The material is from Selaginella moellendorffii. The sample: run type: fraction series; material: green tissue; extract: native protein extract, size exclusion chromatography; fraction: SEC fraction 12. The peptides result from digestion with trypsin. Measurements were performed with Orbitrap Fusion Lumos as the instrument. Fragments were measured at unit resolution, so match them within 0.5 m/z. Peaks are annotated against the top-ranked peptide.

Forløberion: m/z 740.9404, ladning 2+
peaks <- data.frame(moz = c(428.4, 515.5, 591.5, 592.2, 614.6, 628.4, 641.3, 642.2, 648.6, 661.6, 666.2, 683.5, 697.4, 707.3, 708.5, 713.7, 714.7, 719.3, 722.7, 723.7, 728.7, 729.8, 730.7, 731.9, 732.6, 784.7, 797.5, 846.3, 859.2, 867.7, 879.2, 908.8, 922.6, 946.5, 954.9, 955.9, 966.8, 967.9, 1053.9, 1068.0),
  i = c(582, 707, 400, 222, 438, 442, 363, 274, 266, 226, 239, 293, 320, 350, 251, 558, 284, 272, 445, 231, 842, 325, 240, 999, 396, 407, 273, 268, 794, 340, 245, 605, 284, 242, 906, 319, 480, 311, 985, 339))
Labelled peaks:
mz,ion
428.4,y4
515.5,y5
614.6,y6
713.7,y7
784.7,y8
954.9,y10
1068.0,y11
648.6,y13 2+
697.4,b7
867.7,b9
966.8,b10
1053.9,b11
731.9,precursor-H2O 2+
714.7,y7 13C
955.9,y10 13C
967.9,b10 13C
Suggested sequence: GQDLIGLAVVSPLAK
Chance of being right: 0.99
Other candidates: none found
Elemental formula: C67H117N17O20 | Cleavages seen: 8 of 14 | Neutral mass: 1479.866 Da